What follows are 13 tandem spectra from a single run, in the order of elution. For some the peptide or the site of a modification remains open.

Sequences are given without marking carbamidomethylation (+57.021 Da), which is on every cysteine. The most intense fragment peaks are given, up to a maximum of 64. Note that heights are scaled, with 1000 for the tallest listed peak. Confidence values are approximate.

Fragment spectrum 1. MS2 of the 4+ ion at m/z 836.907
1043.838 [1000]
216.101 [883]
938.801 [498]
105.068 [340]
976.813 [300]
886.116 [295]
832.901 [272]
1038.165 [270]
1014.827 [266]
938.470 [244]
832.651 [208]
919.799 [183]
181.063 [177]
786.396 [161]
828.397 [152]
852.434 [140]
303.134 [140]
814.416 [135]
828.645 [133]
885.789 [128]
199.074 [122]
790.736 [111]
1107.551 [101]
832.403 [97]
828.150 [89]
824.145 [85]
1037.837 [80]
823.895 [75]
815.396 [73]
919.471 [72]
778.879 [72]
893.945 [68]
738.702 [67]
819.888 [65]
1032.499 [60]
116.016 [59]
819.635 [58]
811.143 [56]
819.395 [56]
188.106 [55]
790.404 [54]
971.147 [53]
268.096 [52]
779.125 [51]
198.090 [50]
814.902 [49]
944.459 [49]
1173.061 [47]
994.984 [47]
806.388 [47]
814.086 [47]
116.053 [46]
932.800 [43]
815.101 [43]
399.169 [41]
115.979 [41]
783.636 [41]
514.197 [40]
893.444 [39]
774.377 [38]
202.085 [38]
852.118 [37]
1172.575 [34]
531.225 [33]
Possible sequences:
1) SQSNNGTTNARPQTTGTGTTRPQSN(+0.98)GPAASNNR, probability 85%
2) anything else, probability 15%
Modifications: deamidation on N25
Theoretical neutral mass: 3343.5486 Da
Explained intensity: 65%
Order not fixed by the main ion series: S1-Q2, P12-Q13, G16-T17, G18-S24, G26-R33
Explained peaks:
- y8, 786.40
- y16^2+, 814.90
- y18^2+, 893.95
- y19^2+, 944.46
- y20^2+, 994.98
- y22^2+, 1107.55
- y22^3+, 738.70
- y23^3+, 790.74
- y24^3+, 814.42
- y25^3+, 852.43
- y26^3+, 886.12
- y27^3+, 919.80
- y28^3+, 938.80
- y29^3+, 976.81
- y30^3+, 1014.83
- y31^3+, 1043.84
- b2, 216.10
- b3, 303.13
- b5, 531.23
- b24^3+, 815.40
- y16-NH3^2+, 806.39
- b2-H2O, 198.09
- b2-NH3, 199.07
- b4-H2O, 399.17
- b5-NH3, 514.20
- a2, 188.11
- precursor-H2O^4+, 832.40
- precursor-NH3^4+, 832.65
- SN internal, 202.09
- precursor-NH3^4+ isotope, 832.90

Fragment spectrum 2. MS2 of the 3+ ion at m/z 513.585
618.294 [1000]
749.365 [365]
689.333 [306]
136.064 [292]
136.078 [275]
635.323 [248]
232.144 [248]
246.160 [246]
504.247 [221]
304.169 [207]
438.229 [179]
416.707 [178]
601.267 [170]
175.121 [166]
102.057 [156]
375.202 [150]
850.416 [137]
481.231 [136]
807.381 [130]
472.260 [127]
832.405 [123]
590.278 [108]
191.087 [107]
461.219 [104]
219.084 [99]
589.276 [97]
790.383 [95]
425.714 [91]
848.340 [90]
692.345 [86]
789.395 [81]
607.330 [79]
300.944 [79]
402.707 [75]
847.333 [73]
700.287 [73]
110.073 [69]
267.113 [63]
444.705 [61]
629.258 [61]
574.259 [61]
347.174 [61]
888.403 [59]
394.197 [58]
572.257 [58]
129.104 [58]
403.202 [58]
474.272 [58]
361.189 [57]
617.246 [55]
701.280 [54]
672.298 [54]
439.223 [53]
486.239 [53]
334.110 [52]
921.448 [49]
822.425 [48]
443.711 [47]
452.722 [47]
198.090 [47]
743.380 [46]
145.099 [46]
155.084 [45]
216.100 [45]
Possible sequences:
1) LRDSYNTANEEAR, probability 99%
Modifications: none
Theoretical neutral mass: 1537.7121 Da
Explained intensity: 58%
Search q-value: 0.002
Order not fixed by the main ion series: L1-S4
Explained peaks:
- y1, 175.12
- y2, 246.16
- y3, 375.20
- y4, 504.25
- y5, 618.29
- y6, 689.33
- y7, 790.38
- y8^2+, 452.72
- b4, 472.26
- b5, 635.32
- b6, 749.37
- b7, 850.42
- b7^2+, 425.71
- b8, 921.45
- y4-H2O, 486.24
- y5-NH3, 601.27
- y6-NH3, 672.30
- y8-H2O^2+, 443.71
- b7-H2O, 832.41
- b7-H2O^2+, 416.71
- b10-NH3^2+, 574.26
- a5, 607.33
- a7, 822.43
- NT-H2O internal, 198.09
- NT internal, 216.10
- imm(E), 102.06
- imm(Y), 136.08

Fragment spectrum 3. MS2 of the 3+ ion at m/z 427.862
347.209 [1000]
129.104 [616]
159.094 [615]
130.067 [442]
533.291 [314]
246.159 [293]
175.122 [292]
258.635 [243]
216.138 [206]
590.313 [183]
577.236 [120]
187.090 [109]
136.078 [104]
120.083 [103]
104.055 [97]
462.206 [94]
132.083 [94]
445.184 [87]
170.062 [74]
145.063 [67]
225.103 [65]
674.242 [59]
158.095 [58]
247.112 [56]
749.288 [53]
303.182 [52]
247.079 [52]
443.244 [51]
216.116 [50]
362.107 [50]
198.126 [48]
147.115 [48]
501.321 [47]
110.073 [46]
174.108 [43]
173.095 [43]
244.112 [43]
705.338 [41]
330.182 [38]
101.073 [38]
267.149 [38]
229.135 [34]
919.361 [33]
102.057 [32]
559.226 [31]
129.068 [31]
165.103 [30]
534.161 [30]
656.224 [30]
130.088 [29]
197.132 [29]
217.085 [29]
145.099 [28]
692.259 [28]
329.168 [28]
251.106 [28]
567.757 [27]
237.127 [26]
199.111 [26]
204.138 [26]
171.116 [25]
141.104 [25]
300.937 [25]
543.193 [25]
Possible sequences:
1) SKMDDN(+0.98)GWTAR, probability 98%
Modifications: deamidation on N6
Theoretical neutral mass: 1280.5456 Da
Explained intensity: 63%
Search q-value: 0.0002
Order not fixed by the main ion series: S1-K2, M3-D4
Explained peaks:
- y1, 175.12
- y2, 246.16
- y3, 347.21
- y3^2+, 174.11
- y4, 533.29
- y4^2+, 267.15
- y5, 590.31
- y6, 705.34
- b2, 216.14
- b4, 462.21
- b5, 577.24
- b6, 692.26
- b7, 749.29
- y1-NH3, 158.10
- y2-NH3, 229.14
- y3-NH3, 330.18
- y3-H2O^2+, 165.10
- y4-NH3^2+, 258.64
- b2-H2O, 198.13
- b2-NH3, 199.11
- b3-H2O, 329.17
- b4-NH3, 445.18
- b5-H2O, 559.23
- TA-CO internal, 145.10
- TA internal, 173.10
- GW-CO internal, 216.12
- GW internal, 244.11
- MD internal, 247.08
- MDD internal, 362.11
- imm(M), 104.06
- imm(W), 159.09

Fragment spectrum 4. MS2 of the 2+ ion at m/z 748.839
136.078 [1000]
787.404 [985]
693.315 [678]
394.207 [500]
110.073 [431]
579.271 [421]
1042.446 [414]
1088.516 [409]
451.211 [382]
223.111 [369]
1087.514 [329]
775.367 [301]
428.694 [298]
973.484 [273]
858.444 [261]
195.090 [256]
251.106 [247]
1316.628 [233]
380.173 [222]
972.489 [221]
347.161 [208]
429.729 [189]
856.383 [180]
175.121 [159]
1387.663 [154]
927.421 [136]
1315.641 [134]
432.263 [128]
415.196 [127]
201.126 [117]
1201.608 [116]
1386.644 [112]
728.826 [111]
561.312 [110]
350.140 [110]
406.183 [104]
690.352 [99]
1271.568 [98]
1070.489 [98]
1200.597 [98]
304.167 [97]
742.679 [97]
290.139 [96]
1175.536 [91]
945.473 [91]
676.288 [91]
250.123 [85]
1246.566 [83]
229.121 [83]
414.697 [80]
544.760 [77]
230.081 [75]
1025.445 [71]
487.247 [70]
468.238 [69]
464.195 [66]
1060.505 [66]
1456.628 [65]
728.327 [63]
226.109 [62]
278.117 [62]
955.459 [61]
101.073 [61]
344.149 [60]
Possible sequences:
1) SYADN(+0.98)GIGDEQQAK, probability 75%
2) anything else, probability 25%
Explained peaks:
- y7, 775.37
- y9, 945.47
- y10, 1060.51
- y11, 1175.54
- y12, 1246.57
- b2, 251.11
- y2-NH3, 201.13
- y11-H2O^2+, 579.27
- a2, 223.11
- imm(Q), 101.07
- imm(Y), 136.08

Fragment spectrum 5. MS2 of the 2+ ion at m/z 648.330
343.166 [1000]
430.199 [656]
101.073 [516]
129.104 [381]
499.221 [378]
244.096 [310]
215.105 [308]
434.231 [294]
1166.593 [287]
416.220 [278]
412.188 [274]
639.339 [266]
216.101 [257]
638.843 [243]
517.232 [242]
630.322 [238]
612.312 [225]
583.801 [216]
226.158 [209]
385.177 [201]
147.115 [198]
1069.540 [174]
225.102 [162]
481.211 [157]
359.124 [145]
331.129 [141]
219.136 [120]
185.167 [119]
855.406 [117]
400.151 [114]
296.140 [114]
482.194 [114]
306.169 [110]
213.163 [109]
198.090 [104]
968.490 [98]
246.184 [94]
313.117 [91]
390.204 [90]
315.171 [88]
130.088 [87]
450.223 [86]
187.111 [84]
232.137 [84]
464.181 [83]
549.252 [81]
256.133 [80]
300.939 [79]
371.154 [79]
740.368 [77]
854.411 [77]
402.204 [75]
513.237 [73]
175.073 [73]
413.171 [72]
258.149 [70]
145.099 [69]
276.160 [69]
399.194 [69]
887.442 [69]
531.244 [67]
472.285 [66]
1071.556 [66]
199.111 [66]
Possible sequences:
1) SHALHDYPEVK, probability 80%
2) anything else, probability 20%
Explained peaks:
- y1, 147.12
- y2, 246.18
- y4, 472.29
- y7, 887.44
- y9, 1071.56
- b2, 225.10
- b3, 296.14
- y1-H2O, 129.10
- y1-NH3, 130.09

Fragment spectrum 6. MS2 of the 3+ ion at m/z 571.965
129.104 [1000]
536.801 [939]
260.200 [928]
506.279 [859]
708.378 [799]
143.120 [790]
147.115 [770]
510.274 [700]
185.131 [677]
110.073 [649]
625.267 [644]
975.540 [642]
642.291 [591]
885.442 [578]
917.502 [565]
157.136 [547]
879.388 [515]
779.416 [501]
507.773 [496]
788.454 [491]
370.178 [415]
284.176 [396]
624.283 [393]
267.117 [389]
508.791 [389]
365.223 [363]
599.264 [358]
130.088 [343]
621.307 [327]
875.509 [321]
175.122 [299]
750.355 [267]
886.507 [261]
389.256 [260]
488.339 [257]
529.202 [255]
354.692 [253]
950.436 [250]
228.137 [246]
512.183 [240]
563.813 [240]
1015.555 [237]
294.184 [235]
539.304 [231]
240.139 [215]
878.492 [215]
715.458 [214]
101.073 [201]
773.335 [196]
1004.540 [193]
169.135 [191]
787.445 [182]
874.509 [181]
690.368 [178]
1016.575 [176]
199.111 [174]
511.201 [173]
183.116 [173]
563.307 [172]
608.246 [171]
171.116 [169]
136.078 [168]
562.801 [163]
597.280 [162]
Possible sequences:
1) QNN(+0.98)GNIPPVAPTPEHK, probability 75%
2) QN(+0.98)NGNIPPVAPTPEHK, probability 10%
3) QNNGN(+0.98)IPPVAPTPEHK, probability 10%
Localization is not certain.
Explained peaks (best match):
- y1, 147.12
- y2, 284.18
- y4, 510.27
- y6, 708.38
- y6^2+, 354.69
- y7, 779.42
- y8, 878.49
- y9, 975.54
- y10^2+, 536.80
- b5, 529.20
- b6, 642.29
- y1-H2O, 129.10
- y1-NH3, 130.09
- y6-H2O, 690.37
- b5-H2O, 511.20
- b5-NH3, 512.18
- b6-H2O, 624.28
- b6-NH3, 625.27
- a1, 101.07
- PPV internal, 294.18
- PPVA internal, 365.22
- imm(H), 110.07

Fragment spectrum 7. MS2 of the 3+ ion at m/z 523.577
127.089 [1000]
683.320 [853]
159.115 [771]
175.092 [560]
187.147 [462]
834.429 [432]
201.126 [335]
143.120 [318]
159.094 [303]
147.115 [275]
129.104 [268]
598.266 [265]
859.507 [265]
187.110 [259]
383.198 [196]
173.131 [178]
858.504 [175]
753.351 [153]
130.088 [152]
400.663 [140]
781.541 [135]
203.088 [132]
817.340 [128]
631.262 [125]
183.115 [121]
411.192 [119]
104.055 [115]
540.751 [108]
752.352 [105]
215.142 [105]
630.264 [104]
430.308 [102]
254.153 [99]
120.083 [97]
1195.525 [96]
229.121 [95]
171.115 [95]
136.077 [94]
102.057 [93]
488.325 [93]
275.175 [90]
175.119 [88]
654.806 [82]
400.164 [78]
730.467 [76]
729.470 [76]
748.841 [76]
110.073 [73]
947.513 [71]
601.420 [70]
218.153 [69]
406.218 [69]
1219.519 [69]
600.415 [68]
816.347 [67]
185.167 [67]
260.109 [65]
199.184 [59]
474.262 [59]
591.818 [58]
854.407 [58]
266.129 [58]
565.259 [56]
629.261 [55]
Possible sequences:
1) AMGIDEEMREMGAK selected as M+1, probability 99%
Modifications: none
Theoretical neutral mass: 1566.6840 Da
Explained intensity: 33%
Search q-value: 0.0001
Order not fixed by the main ion series: E6-E10
Explained peaks:
- y1, 147.12
- y2, 218.15
- y3, 275.18
- y4, 406.22
- y9^2+, 540.75
- y10, 1195.53
- y10^2+, 598.27
- y11^2+, 654.81
- y12^2+, 683.32
- y13^2+, 748.84
- b2, 203.09
- b3, 260.11
- y1-H2O, 129.10
- y1-NH3, 130.09
- y2-NH3, 201.13
- a2, 175.09
- imm(E), 102.06
- imm(M), 104.06

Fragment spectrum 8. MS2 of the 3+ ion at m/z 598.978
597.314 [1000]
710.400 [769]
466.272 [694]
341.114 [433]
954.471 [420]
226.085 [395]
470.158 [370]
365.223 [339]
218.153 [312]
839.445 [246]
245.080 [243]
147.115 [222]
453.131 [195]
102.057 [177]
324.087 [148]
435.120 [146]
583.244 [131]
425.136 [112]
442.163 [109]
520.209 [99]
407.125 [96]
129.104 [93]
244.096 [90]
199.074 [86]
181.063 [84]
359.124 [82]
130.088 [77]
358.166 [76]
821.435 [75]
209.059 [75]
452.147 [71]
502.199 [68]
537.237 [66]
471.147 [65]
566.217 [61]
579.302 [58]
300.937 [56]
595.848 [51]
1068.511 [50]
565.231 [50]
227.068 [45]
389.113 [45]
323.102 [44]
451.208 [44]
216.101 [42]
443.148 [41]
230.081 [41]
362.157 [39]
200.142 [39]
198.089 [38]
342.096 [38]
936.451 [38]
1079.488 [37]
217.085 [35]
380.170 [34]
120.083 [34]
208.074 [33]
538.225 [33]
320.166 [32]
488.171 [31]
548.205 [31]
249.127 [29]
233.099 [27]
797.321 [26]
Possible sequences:
1) CCSPVPGDKIVGYITK selected as M+1, probability 25%
2) anything else, probability 75%
Explained peaks:
- y1, 147.12
- y11^2+, 595.85
- y1-NH3, 130.09

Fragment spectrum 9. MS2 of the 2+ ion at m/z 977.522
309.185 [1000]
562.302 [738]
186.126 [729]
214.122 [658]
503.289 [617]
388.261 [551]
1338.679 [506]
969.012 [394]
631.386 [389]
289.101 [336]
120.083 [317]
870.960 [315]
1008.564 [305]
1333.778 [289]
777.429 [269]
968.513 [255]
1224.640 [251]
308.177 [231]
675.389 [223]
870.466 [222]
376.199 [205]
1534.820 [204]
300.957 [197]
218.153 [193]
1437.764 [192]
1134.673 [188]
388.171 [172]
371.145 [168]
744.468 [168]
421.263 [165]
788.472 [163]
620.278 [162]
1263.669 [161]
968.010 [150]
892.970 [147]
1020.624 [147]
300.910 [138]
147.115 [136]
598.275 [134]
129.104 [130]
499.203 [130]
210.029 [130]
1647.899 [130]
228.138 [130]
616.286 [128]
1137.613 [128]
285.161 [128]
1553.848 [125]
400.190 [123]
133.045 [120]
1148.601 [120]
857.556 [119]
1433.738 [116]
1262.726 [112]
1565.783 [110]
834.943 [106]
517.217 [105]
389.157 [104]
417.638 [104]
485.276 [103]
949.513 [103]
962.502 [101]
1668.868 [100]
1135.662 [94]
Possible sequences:
1) NVADGYAQNYLIKN(+0.98)GLAK selected as M+1, probability 65%
2) anything else, probability 35%
Explained peaks:
- y1, 147.12
- y2, 218.15
- y4, 388.26
- y5, 503.29
- y6, 631.39
- y7, 744.47
- y8, 857.56
- y9, 1020.62
- y10, 1134.67
- y11, 1262.73
- y12, 1333.78
- y14, 1553.85
- y14^2+, 777.43
- y15, 1668.87
- y15^2+, 834.94
- y16^2+, 870.47
- b2, 214.12
- b3, 285.16
- b4, 400.19
- b6, 620.28
- b14, 1565.78
- y1-H2O, 129.10
- b13-NH3, 1433.74
- a2, 186.13
- precursor-H2O^2+, 968.01
- precursor-NH3^2+, 968.51
- y16^2+ isotope, 870.96
- precursor-NH3^2+ isotope, 969.01

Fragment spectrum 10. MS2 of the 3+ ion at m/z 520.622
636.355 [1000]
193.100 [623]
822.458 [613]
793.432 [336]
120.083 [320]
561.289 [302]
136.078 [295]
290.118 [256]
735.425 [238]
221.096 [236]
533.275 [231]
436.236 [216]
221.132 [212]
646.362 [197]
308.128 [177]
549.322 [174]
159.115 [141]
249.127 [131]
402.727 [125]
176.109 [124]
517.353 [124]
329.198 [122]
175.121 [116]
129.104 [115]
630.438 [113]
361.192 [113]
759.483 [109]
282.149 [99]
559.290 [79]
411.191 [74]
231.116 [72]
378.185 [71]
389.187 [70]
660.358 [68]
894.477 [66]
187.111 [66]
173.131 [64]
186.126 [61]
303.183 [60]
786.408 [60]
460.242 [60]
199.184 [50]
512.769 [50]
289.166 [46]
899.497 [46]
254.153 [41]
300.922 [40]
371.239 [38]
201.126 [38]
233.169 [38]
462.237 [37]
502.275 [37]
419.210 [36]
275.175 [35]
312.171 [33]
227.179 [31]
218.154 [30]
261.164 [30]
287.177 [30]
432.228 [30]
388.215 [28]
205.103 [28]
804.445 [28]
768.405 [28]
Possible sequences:
1) EKGVTVGDLVTMPGR selected as M+1, probability 90%
Modifications: none
Theoretical neutral mass: 1557.8185 Da
Explained intensity: 10%
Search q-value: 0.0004
Order not fixed by the main ion series: E1-D8, P13-G14
Explained peaks:
- y1, 175.12
- y3, 329.20
- y4, 460.24
- y5, 561.29
- y6, 660.36
- b8, 786.41
- b9, 899.50
- y3-NH3, 312.17
- b8-H2O, 768.41
- a3, 287.18

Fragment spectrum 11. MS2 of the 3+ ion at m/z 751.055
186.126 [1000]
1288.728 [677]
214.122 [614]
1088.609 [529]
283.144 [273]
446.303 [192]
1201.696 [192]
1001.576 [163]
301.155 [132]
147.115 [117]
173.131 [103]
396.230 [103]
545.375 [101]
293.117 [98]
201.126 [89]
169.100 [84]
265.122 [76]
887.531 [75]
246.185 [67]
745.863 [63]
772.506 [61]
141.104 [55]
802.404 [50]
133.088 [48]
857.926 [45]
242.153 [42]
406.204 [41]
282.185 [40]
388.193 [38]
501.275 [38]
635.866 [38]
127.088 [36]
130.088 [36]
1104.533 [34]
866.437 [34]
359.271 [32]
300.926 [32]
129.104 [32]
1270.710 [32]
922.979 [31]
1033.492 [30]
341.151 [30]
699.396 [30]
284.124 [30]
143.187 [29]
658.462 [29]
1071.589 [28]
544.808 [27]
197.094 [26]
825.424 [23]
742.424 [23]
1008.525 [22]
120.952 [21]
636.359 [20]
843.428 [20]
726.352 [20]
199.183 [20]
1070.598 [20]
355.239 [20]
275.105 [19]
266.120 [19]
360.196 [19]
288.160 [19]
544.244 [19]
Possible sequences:
1) EYIIQLGSELANEDAKEAEK selected as M+1, probability 90%
Modifications: none
Theoretical neutral mass: 2249.1063 Da
Explained intensity: 13%
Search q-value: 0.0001
Order not fixed by the main ion series: E1-Y2, G7-L10, N12-E19
Explained peaks:
- y1, 147.12
- y9, 1033.49
- y10, 1104.53
- y14^2+, 745.86
- y15^2+, 802.40
- y16^2+, 866.44
- y17^2+, 922.98
- b2, 293.12
- b3, 406.20
- y1-H2O, 129.10
- y1-NH3, 130.09
- y16-NH3^2+, 857.93
- b2-H2O, 275.11
- b3-H2O, 388.19
- b4-H2O, 501.28
- b6-H2O, 742.42
- a2, 265.12

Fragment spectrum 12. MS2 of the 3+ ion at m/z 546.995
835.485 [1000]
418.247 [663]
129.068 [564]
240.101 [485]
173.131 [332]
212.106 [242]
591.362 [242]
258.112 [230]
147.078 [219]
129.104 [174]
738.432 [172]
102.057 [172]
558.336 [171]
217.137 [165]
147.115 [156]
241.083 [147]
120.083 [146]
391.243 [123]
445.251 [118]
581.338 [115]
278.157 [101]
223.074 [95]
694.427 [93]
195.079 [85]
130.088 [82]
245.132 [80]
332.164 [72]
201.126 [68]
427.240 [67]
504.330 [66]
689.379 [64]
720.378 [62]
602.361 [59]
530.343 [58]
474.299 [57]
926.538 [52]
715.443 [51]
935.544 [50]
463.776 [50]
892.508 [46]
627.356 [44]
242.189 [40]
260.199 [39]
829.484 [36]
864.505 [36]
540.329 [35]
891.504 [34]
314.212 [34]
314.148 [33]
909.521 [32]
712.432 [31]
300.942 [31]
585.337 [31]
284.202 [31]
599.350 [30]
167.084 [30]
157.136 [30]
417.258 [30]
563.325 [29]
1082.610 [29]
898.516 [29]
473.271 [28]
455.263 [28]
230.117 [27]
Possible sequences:
1) EELKVIPNLQDVIK selected as M+1, probability 99%
Modifications: none
Theoretical neutral mass: 1636.9400 Da
Explained intensity: 19%
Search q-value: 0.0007
Order not fixed by the main ion series: E1-V5, D11-V12
Explained peaks:
- y1, 147.12
- y2, 260.20
- y4, 474.30
- y5, 602.36
- y6, 715.44
- y7, 829.48
- y8, 926.54
- y8^2+, 463.78
- b5, 599.35
- b6, 712.43
- y1-H2O, 129.10
- y1-NH3, 130.09
- y2-H2O, 242.19
- y5-NH3, 585.34
- y8-NH3, 909.52
- y8-NH3^2+, 455.26
- b2-H2O, 241.08
- b5-H2O, 581.34
- b6-H2O, 694.43
- a1, 102.06

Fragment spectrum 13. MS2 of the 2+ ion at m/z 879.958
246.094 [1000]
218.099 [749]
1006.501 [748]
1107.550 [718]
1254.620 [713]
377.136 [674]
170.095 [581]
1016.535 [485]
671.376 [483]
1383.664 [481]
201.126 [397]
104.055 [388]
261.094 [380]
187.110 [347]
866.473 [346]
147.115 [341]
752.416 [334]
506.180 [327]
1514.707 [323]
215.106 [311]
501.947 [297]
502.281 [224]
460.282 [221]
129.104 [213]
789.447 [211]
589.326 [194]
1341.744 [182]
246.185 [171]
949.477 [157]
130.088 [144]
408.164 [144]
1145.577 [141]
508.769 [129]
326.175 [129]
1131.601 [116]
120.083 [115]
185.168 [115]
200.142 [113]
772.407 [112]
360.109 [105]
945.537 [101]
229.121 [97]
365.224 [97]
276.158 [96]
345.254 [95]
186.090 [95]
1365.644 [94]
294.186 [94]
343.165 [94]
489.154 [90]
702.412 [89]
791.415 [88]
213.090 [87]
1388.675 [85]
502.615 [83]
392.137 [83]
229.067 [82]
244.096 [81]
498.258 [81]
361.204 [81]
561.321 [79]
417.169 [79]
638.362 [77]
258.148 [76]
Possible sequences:
1) DVSDPIDAGIKELEEK selected as M+1, probability 90%
Modifications: none
Theoretical neutral mass: 1756.8731 Da
Explained intensity: 17%
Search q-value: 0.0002
Order not fixed by the main ion series: D1-V2, S3-D4, P5-I6, D7-A8, G9-E14
Explained peaks:
- y1, 147.12
- y2, 276.16
- y8, 945.54
- y10, 1131.60
- y12, 1341.74
- y12^2+, 671.38
- y14^2+, 772.41
- b2, 215.11
- b4, 417.17
- y1-H2O, 129.10
- y1-NH3, 130.09
- y2-H2O, 258.15
- a2, 187.11

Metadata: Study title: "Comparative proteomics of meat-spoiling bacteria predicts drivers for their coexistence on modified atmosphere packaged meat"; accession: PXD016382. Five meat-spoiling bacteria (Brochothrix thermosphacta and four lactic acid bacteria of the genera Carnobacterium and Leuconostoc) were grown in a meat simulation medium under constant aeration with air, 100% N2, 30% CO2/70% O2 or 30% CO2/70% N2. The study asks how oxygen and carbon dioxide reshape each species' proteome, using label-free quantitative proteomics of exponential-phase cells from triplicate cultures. Conditions of this sample: material: bacterial cells; medium: meat simulation medium; time: exponential growth phase. Digestion of the proteins employed trypsin. Fragment spectra were generated by HCD and measured on Q Exactive HF-X.